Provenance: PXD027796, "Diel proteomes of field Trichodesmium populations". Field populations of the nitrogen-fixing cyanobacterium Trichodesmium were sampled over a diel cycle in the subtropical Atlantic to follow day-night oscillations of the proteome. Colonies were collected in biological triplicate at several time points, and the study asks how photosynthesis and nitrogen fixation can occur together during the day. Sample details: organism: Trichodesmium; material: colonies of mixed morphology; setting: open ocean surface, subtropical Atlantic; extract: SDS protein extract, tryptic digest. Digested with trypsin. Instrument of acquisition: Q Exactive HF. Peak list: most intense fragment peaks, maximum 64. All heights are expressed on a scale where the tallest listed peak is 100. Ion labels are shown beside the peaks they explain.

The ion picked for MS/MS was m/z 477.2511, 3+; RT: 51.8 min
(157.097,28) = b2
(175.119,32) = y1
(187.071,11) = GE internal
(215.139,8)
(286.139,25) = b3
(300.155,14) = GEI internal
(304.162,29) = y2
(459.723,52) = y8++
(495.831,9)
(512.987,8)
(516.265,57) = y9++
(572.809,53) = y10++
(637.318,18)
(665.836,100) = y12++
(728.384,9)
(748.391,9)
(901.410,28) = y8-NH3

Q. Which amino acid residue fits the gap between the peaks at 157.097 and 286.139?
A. A gap of 129.042 fits glutamate (E), residue mass 129.043.

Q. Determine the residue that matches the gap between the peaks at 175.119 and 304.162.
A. That is a gap of 129.043, so it matches glutamate (E) (residue mass 129.043).

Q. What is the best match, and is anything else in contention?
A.
* VGEIIGGSQREER, fairly high
* VGELIGGSQREER, very low

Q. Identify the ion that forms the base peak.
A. m/z: 665.836 | Ion: y12++ | Description: the last 12 residues (GEIIGGSQREER), charge 2+

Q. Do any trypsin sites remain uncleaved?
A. The missed-cleavage count is 1, with no cut after R10.